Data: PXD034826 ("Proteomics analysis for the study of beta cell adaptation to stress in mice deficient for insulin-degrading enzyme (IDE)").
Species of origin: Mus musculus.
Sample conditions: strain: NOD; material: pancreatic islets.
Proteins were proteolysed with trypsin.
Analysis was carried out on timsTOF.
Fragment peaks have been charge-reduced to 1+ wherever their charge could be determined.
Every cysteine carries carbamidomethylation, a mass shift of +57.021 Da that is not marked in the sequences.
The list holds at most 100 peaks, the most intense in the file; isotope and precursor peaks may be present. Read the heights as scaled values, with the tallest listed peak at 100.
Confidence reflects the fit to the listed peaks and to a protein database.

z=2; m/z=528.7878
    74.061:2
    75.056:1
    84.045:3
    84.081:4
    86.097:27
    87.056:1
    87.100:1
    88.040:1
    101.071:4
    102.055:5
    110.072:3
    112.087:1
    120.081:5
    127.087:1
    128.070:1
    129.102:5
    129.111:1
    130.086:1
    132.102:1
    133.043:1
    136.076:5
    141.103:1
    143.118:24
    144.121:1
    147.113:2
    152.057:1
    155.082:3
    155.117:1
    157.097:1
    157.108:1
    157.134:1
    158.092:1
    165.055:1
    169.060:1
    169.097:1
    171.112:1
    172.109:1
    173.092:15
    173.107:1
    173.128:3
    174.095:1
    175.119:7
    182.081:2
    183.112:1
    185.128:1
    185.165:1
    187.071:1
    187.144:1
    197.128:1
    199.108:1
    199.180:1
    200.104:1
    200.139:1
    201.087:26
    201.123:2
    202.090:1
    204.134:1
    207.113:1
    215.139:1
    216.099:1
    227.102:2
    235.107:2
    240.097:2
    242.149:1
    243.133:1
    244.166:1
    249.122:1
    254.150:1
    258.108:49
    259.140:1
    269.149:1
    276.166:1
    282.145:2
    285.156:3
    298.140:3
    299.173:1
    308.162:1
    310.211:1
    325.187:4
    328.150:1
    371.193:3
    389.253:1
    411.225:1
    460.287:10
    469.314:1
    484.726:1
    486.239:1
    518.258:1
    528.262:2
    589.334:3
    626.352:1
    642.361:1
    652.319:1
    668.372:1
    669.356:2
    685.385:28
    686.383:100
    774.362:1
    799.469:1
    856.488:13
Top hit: AEGIPEALTR
Probability: 99%
Could also be: none
Mods: none
Formula: C45H77N13O16
Mass error: -0.1 ppm
Explained intensity: 76%
Bond coverage: 8 of 9
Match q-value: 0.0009
Neutral mass: 1055.561 Da
Peptide ends: one end was not made by the enzyme
Stretches of unproven order: A1-E2
Peak identities: 74.061 imm T | 84.045 imm E-H2O | 86.097 imm L/I | 87.100 imm L/I M+1 | 102.055 imm E | 112.087 imm R-NH3 | 143.118 internal-GI-CO | 144.121 internal-GI-CO M+1 | 157.108 y1-H2O | 157.134 internal-AL-CO | 158.092 y1-NH3 | 169.060 internal-EG-H2O | 171.112 internal-GI | 173.092 a2 | 174.095 a2 M+1 | 175.119 y1 | 185.128 internal-AL | 187.071 internal-EG | 187.144 internal-LT-CO | 197.128 internal-LT-H2O | 199.108 internal-PE-CO | 201.087 b2 | 202.090 b2 M+1 | 215.139 internal-LT | 227.102 internal-PE | 240.097 b3-H2O | 258.108 b3 | 259.140 y2-NH3 | 276.166 y2 | 298.140 internal-PEA | 371.193 b4 | 389.253 y3 | 411.225 internal-IPEA | 460.287 y4 | 589.334 y5 | 668.372 y6-H2O | 669.356 y6-NH3 | 686.383 y6 | 799.469 y7 | 856.488 y8